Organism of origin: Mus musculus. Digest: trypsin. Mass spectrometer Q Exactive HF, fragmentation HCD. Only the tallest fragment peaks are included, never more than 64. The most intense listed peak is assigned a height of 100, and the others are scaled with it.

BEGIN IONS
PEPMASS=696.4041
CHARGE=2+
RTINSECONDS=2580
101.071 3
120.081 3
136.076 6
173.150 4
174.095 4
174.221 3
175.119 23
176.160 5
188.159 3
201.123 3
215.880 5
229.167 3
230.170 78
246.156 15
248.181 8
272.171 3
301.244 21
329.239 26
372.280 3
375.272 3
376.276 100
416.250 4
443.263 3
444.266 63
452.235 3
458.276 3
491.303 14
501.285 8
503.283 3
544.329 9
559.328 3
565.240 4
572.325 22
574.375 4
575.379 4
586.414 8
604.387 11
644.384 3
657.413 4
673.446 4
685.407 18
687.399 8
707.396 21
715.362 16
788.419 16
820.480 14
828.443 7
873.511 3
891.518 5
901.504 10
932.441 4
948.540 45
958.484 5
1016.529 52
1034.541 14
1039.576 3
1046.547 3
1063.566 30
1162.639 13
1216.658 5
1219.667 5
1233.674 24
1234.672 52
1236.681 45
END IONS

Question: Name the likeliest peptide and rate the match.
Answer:
* (+229.16)-VDGALCLDK(+229.16) - secure, 99%

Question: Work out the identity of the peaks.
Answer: 376.276: y1 | 230.170: tag ion | 444.266: b2 | 1016.529: b8 | 948.540: y7 | 1063.566: y8 | 329.239: b1 | 572.325: b4 | 301.244: a1 | 707.396: y4 | 685.407: b5 | 788.419: b6 | 491.303: y2 | 820.480: y5 | 604.387: y3 | 901.504: b7 | 544.329: a4 | 687.399: precursor-H2O^2 | 501.285: b3 | 891.518: y6 | 657.413: a5 | 873.511: y6-H2O | 1046.547: y8-NH3

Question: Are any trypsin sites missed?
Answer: No.

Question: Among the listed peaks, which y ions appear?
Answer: y1, y2, y3, y4, y5, y6, y7 and y8.

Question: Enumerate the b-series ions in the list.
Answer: b1, b2, b3, b4, b5, b6, b7 and b8.